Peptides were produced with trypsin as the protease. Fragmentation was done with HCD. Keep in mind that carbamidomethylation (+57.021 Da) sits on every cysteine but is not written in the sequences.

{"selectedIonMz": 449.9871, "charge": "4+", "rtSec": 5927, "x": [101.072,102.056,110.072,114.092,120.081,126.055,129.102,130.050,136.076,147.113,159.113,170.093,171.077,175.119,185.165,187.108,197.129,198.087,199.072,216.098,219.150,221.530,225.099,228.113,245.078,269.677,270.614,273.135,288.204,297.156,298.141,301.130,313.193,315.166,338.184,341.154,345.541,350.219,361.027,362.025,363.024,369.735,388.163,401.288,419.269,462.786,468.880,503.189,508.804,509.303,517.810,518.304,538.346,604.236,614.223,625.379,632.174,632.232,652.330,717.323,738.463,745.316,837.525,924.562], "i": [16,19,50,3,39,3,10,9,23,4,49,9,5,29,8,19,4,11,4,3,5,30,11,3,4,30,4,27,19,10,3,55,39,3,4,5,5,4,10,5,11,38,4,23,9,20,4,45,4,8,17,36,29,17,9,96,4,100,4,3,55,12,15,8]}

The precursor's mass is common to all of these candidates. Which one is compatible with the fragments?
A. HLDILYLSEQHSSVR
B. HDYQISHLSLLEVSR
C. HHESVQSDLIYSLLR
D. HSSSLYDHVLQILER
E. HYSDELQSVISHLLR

E, i.e. HYSDELQSVISHLLR. Matched b and y fragment ions: 1 for A, 1 for B, 3 for C, 2 for D and 18 for E.

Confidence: 0.99
Assignments:
mz,ion
632.232,b5
625.379,y5
301.130,b2
738.463,y6
110.072,immonium H
159.113,int(SV-28)
503.189,b4
313.193,y5^2+
369.735,y6^2+
518.304,y9-17^2+
269.677,y4^2+
175.119,y1
538.346,y4
273.135,a2
136.076,immonium Y
401.288,y3
462.786,y8^2+
187.108,int(SV)
102.056,immonium E
288.204,y2
604.236,a5
517.810,y9-18^2+
101.072,immonium Q
837.525,y7
745.316,b6
198.087,int(QS-18)
225.099,int(SH)
297.156,int(QSV-18)
614.223,b5-18
419.269,y7^2+
924.562,y8
245.078,int(DE)
388.163,b3
338.184,int(ISH)
216.098,int(QS)
315.166,int(QSV)
717.323,a6